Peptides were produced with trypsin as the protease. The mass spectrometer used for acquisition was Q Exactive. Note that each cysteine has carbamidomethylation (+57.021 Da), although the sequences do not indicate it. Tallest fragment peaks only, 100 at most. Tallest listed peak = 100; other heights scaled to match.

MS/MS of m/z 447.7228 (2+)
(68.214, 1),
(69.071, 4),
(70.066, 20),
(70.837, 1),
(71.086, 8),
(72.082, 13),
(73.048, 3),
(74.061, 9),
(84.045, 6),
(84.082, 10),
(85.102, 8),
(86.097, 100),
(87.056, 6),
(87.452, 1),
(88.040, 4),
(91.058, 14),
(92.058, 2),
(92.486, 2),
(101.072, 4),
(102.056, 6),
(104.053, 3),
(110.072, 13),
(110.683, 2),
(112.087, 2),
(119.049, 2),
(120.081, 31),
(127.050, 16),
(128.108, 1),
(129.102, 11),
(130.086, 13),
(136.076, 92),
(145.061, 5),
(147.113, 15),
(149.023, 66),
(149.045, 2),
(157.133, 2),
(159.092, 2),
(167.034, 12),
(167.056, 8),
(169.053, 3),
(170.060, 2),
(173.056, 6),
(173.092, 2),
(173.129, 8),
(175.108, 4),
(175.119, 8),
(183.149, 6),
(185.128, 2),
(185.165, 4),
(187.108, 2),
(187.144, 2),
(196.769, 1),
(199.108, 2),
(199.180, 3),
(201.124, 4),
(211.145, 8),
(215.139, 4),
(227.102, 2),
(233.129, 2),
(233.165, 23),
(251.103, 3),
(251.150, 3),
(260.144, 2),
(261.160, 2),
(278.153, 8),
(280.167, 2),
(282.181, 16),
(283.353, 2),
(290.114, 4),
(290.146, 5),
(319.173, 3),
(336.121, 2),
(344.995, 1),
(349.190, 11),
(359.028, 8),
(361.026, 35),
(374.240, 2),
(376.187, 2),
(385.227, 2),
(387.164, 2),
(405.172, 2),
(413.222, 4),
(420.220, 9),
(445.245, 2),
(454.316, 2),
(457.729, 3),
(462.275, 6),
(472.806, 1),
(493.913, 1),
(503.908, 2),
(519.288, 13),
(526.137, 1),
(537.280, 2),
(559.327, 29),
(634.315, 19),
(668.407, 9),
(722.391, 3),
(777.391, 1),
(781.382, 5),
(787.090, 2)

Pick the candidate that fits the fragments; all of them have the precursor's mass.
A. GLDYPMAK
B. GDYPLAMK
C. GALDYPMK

B (GDYPLAMK).

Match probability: 99%
Fragment matches: 70.07 (imm P), 84.08 (imm K-NH3), 86.10 (imm L/I), 88.04 (imm D), 104.05 (imm M), 129.10 (y1-H2O), 130.09 (y1-NH3), 136.08 (imm Y), 145.06 (a2), 147.11 (y1), 173.06 (b2), 260.14 (y2-H2O), 278.15 (y2), 280.17 (y5(2+)), 282.18 (int. PLA), 336.12 (b3), 349.19 (y3), 413.22 (int. PLAM), 445.25 (y4-NH3), 462.28 (y4), 559.33 (y5), 722.39 (y6)